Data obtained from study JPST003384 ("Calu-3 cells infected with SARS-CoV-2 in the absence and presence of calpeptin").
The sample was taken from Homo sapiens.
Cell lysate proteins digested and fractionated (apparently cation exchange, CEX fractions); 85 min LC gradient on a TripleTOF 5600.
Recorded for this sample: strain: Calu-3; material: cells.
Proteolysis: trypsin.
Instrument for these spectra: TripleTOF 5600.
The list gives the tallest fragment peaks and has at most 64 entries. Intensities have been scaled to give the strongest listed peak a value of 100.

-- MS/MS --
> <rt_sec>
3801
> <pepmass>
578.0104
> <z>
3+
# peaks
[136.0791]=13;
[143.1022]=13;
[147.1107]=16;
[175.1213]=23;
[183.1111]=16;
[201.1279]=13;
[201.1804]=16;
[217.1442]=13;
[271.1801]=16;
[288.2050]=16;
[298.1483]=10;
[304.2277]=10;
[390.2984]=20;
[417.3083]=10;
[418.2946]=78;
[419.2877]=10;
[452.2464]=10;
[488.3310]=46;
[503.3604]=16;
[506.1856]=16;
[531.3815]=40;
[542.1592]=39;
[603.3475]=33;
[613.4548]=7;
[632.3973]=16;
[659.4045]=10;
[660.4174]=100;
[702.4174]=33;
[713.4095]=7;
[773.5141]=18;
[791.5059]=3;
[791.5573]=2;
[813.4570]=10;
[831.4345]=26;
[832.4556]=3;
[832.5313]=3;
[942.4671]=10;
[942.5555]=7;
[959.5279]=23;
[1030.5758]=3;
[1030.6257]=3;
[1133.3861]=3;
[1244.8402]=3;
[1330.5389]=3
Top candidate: (itraq8)-LLELQEVDSLLR (confidence 99%)
Elemental formula: C70[13C]7H134N19[15N]O24; Matched intensity: 58%; Cleavages seen: 9 of 11; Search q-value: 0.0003; From protein: Integrin beta-4 (ITGB4, P16144); Residues: 1061-1072; Protein's organism: Homo sapiens
What each peak is:
660.4174 → b3
418.2946 → b1
488.3310 → y4
531.3815 → b2
603.3475 → y5
702.4174 → y6
959.5279 → y8
175.1213 → y1
390.2984 → a1
773.5141 → b4
271.1801 → y2-17
288.2050 → y2
813.4570 → y7-18
1030.6257 → b6